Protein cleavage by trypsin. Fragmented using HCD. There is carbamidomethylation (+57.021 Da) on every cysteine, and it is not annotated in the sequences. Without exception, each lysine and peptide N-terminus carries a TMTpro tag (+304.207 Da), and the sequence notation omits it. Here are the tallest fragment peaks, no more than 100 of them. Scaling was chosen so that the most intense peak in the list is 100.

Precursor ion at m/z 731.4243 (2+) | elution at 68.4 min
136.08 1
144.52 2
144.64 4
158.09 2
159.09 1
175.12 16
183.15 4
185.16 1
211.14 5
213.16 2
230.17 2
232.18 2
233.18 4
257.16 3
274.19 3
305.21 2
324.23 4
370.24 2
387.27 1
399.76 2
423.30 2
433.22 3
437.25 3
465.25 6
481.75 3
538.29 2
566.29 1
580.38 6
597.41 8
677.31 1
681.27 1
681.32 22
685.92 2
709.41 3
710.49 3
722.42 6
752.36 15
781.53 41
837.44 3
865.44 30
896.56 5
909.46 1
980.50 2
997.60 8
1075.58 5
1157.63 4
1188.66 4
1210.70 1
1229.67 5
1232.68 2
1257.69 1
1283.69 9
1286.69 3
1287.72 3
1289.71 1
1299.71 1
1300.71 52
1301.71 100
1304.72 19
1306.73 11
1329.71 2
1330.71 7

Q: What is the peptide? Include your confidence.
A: CTDALPLLVR
Confidence: 0.99

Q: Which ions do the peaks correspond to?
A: 158.09 y1-NH3, 175.12 y1, 183.15 int(LP-CO), 185.16 int(LV-CO), 211.14 int(LP), 213.16 int(LV), 257.16 y2-NH3, 274.19 y2, 305.21 tag ion, 324.23 int(LPL), 370.24 y3-NH3, 387.27 y3, 423.30 int(PLLV), 437.25 a1, 465.25 b1, 538.29 a2, 566.29 b2, 580.38 y5-NH3, 597.41 y5, 681.32 b3, 710.49 y6, 722.42 precursor-H2O++, 752.36 b4, 781.53 y7, 837.44 a5, 865.44 b5, 896.56 y8, 997.60 y9, 1075.58 b7, 1188.66 b8, 1287.72 b9

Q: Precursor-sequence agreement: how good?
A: The error is -0.4 ppm relative to the theoretical m/z of 731.4246.

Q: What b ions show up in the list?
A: b1, b2, b3, b4, b5, b7, b8 and b9.